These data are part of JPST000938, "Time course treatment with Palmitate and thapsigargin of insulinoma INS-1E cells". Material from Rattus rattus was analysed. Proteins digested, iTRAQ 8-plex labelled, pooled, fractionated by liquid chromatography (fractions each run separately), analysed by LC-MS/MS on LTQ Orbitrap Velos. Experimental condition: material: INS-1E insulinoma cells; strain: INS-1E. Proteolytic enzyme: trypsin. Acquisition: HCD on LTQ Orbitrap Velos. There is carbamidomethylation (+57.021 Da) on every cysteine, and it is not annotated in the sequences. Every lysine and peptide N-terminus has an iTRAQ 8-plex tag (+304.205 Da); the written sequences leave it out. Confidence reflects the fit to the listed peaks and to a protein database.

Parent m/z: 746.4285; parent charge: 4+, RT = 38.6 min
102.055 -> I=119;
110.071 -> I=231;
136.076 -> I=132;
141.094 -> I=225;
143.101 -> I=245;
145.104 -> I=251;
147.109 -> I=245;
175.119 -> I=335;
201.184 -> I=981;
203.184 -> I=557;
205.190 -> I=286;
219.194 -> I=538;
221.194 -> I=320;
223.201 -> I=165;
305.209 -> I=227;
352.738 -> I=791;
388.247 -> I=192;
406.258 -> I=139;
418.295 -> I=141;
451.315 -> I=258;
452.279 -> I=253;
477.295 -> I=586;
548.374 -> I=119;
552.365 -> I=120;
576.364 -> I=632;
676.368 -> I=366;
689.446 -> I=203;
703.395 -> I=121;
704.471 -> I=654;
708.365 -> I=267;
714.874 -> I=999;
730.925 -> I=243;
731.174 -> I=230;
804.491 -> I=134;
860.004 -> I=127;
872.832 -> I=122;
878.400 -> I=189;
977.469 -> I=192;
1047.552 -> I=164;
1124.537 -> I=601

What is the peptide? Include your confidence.
TAVLGEGDTVQLENKDPKR
Conf.: confident

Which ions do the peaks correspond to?
imm. E at 102.055, y1 at 175.119, intact tag at 305.209, y3^2 at 352.738, b1 at 406.258, b2 at 477.295, a3 at 548.374, b3 at 576.364, b4 at 689.446, y13^3 at 703.395, y3 at 704.471, y8^2 at 804.491, y9-NH3^2 at 860.004, b8 at 1047.552

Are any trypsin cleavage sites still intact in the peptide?
No cut occurred after K15 and K18, so the count is 2.

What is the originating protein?
Pirin (Pir, Q5M827, Rattus norvegicus), residues 217 to 235.

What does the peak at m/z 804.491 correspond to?
Assignment for m/z 804.491: y8^2, i.e. the last 8 residues (LENKDPKR), charge 2+.